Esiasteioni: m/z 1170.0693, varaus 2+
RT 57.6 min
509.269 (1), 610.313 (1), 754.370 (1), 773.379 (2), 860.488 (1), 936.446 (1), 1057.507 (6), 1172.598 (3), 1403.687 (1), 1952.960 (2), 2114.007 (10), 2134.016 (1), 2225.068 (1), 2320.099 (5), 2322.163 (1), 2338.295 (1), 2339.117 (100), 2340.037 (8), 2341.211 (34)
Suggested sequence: no confident match
Measured neutral mass: 2338.124 Da

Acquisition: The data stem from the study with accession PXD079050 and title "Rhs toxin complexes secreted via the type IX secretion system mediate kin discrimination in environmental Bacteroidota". organism=Chryseobacterium nematophagum. The sample: material: culture supernatant (secreted proteins); genotype: wild type; time: overnight culture; extract: TCA precipitation. Digestion enzyme: trypsin. The measurements were made on timsTOF HT.